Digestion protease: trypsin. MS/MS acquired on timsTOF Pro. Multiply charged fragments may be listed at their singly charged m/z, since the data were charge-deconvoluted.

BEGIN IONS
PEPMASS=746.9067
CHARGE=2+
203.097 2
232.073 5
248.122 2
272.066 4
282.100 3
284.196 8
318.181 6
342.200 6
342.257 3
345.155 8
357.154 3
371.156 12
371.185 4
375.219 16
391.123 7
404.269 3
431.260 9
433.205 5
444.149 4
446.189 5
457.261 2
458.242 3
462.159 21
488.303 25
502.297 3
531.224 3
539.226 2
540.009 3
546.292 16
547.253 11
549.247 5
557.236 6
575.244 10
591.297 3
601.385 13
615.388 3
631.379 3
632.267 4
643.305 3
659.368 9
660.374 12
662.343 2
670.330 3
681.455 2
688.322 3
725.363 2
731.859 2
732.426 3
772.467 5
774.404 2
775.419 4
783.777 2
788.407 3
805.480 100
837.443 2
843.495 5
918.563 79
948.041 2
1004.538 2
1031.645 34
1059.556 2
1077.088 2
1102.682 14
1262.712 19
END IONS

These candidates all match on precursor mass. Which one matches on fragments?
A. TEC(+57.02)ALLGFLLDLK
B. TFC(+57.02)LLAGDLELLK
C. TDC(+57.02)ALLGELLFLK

Choice A (TEC(+57.02)ALLGFLLDLK). The b and y ion matches total 12 for A, 0 for B and 0 for C.

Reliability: 0.99
Fragment assignments:
375.219  y3
488.303  y4
601.385  y5
805.480  y7
918.563  y8
1031.645  y9
1102.682  y10
1262.712  y11
391.123  b3
462.159  b4
575.244  b5
688.322  b6
444.149  b4-H2O
557.236  b5-H2O
670.330  b6-H2O
203.097  a2
547.253  a5
232.073  C(+57.02)A internal
284.196  LLG internal
318.181  LGF internal
342.200  LLD internal
345.155  C(+57.02)AL internal
431.260  LLGF internal
458.242  C(+57.02)ALL internal